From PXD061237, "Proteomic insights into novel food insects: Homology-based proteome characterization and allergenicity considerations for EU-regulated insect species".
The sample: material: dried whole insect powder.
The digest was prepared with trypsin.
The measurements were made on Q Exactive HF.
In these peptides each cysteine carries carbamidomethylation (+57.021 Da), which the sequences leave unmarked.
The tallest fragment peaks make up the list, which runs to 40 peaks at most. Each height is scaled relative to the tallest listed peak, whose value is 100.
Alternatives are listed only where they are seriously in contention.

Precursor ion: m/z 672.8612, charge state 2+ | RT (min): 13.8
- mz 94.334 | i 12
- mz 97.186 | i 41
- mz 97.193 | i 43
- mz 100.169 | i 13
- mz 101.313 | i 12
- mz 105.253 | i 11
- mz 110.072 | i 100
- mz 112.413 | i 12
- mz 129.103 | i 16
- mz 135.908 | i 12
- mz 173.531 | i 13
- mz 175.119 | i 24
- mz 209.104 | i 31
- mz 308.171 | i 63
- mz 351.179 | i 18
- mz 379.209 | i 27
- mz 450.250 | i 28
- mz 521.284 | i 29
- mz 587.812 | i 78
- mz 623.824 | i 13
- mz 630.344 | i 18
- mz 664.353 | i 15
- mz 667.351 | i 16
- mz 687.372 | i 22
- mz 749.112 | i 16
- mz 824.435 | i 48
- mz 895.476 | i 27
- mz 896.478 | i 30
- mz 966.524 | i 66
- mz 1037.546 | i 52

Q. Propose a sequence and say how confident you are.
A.
- VAHAAAHVEANVR (confidence 0.99)

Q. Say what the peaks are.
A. 110.072 = H immonium, 175.119 = y(1), 209.104 = internal-AH, 308.171 = b(3), 351.179 = internal-AHAA, 379.209 = b(4), 450.250 = b(5), 521.284 = b(6), 587.812 = y(11)^2, 664.353 = parent-NH3^2, 687.372 = y(6), 824.435 = y(7), 895.476 = y(8), 896.478 = y(8) M+1, 966.524 = y(9), 1037.546 = y(10)

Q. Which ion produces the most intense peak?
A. m/z 110.072 represents H immonium, namely the immonium ion of histidine.

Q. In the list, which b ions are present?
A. b3, b4, b5 and b6.

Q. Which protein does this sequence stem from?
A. Cuticle protein 18.7 (P82165, Locusta migratoria), residues 112 to 124.